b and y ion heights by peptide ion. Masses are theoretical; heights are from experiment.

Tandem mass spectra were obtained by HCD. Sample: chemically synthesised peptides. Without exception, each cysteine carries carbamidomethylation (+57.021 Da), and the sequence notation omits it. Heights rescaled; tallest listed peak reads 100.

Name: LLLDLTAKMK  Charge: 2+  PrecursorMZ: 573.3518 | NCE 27
-----
peak 147.1128 / 14.0 = y(1)
peak 227.1754 / 69.0 = b(2)
peak 340.2595 / 5.0 = b(3)
peak 406.2483 / 3.0 = y(3)
peak 455.2864 / 11.0 = b(4)
peak 460.2677 / 48.0 = y(8)++
peak 477.2854 / 10.0 = y(4)
peak 516.8098 / 22.0 = y(9)++
peak 578.3331 / 14.0 = y(5)
peak 691.4171 / 15.0 = y(6)
peak 806.4440 / 49.0 = y(7)
peak 919.5281 / 100.0 = y(8)
peak 999.5907 / 4.0 = b(9)
-----

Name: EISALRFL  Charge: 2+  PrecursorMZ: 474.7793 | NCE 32
-----
peak 132.1019 / 4.0 = y(1)
peak 243.1339 / 5.0 = b(2)
peak 279.1703 / 3.0 = y(2)
peak 435.2714 / 20.0 = y(3)
peak 548.3555 / 43.0 = y(4)
peak 619.3926 / 24.0 = y(5)
peak 706.4246 / 100.0 = y(6)
peak 817.4567 / 1.0 = b(7)
peak 819.5087 / 2.0 = y(7)
-----

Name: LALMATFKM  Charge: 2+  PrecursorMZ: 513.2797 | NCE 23
-----
peak 150.0583 / 18.0 = y(1)
peak 185.1284 / 78.0 = b(2)
peak 278.1533 / 10.0 = y(2)
peak 298.2125 / 39.0 = b(3)
peak 421.2191 / 38.0 = y(7)++
peak 425.2217 / 8.0 = y(3)
peak 429.2530 / 11.0 = b(4)
peak 438.7542 / 18.0 = b(8)++
peak 456.7377 / 1.0 = y(8)++
peak 500.2901 / 9.0 = b(5)
peak 526.2694 / 21.0 = y(4)
peak 597.3065 / 54.0 = y(5)
peak 601.3378 / 5.0 = b(6)
peak 728.3470 / 63.0 = y(6)
peak 748.4062 / 9.0 = b(7)
peak 841.4310 / 100.0 = y(7)
peak 876.5012 / 9.0 = b(8)
peak 912.4681 / 29.0 = y(8)
-----

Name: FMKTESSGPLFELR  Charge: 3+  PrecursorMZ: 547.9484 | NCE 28
-----
peak 175.1190 / 10.0 = y(1)
peak 279.1162 / 2.0 = b(2)
peak 282.6606 / 6.0 = y(4)++
peak 288.2030 / 18.0 = y(2)
peak 387.7291 / 64.0 = y(6)++
peak 416.2398 / 13.0 = y(7)++
peak 417.2456 / 25.0 = y(3)
peak 434.6971 / 5.0 = b(8)++
peak 483.2235 / 6.0 = b(9)++
peak 539.7655 / 2.0 = b(10)++
peak 564.3140 / 100.0 = y(4)
peak 637.3014 / 3.0 = b(5)
peak 677.3981 / 39.0 = y(5)
peak 682.3644 / 17.0 = y(12)++
peak 724.3334 / 2.0 = b(6)
peak 747.8847 / 9.0 = y(13)++
peak 774.4509 / 32.0 = y(6)
peak 811.3655 / 5.0 = b(7)
peak 831.4723 / 13.0 = y(7)
peak 868.3869 / 38.0 = b(8)
peak 918.5043 / 2.0 = y(8)
peak 1078.5238 / 5.0 = b(10)
peak 1235.6266 / 2.0 = y(11)
-----

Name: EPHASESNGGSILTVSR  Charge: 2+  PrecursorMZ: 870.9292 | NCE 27
-----
peak 262.1510 / 3.0 = y(2)
peak 361.2194 / 1.0 = y(3)
peak 364.1616 / 4.0 = b(3)
peak 435.1987 / 4.0 = b(4)
peak 462.2671 / 2.0 = y(4)
peak 575.3511 / 3.0 = y(5)
peak 757.8815 / 100.0 = y(15)++
peak 806.4079 / 32.0 = y(16)++
peak 852.3483 / 1.0 = b(8)
peak 889.5101 / 3.0 = y(9)
peak 1003.5531 / 3.0 = y(10)
peak 1090.5851 / 7.0 = y(11)
peak 1219.6277 / 4.0 = y(12)
peak 1306.6598 / 11.0 = y(13)
peak 1377.6969 / 8.0 = y(14)
peak 1514.7557 / 2.0 = y(15)
-----

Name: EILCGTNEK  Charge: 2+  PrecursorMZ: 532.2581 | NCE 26
-----
peak 147.1128 / 3.0 = y(1)
peak 243.1339 / 36.0 = b(2)
peak 246.1266 / 3.0 = y(4)++
peak 276.1554 / 2.0 = y(2)
peak 354.6527 / 24.0 = y(6)++
peak 356.2180 / 4.0 = b(3)
peak 390.1983 / 6.0 = y(3)
peak 411.1947 / 65.0 = y(7)++
peak 467.7368 / 2.0 = y(8)++
peak 491.2460 / 6.0 = y(4)
peak 516.2487 / 1.0 = b(4)
peak 548.2675 / 78.0 = y(5)
peak 708.2981 / 100.0 = y(6)
peak 821.3822 / 89.0 = y(7)
peak 934.4662 / 1.0 = y(8)
-----